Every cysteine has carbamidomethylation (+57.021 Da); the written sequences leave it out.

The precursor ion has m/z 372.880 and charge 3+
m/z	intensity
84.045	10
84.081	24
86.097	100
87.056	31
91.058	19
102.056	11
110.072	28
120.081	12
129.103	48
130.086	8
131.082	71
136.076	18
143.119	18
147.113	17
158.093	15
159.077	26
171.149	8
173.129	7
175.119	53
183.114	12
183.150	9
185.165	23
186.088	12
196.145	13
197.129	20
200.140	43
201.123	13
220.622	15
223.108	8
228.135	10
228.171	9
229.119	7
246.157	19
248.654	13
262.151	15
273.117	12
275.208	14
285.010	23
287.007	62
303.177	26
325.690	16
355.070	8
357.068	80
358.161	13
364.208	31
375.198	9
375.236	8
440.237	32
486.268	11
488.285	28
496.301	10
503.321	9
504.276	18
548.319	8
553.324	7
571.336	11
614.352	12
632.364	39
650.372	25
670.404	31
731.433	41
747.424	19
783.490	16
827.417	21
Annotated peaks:
147.113: y1 +K
275.208: y2 +K
503.321: y4 +EV
632.364: y5 +E
731.433: y6 +V
159.077: b2 +SA
273.117: b3 +N
129.103: y1-H2O
130.086: y1-NH3
614.352: y5-H2O
131.082: a2
358.161: internal VEE
84.045: imm(E-H2O)
84.081: imm(K-NH3)
86.097: imm(L/I)
87.056: imm(N)
102.056: imm(E)
Possible peptides:
- SANLVEEVKK | 0.99
Modified residues: none; Molecular formula: C48H85N13O17; Calculated monoisotopic mass: 1115.6186 Da; Matched intensity: 35%; Bond coverage: 7 of 9; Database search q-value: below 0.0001; Protein: Probable quinone oxidoreductase (BJF96_g8850, A0A2J8EYR9); Neutral mass: 1115.618 Da

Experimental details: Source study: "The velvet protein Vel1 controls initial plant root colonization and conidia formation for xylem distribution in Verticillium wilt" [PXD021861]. Taxon: Verticillium dahliae JR2. Recorded for this sample: strain: JR2; material: mycelium; medium: potato dextrose medium; time: 72 h growth; extract: GFP-Trap affinity pull-down. Proteins were digested with trypsin. The experiment used Q Exactive HF as its mass spectrometer. Note that fragments of known charge are reported as if singly charged.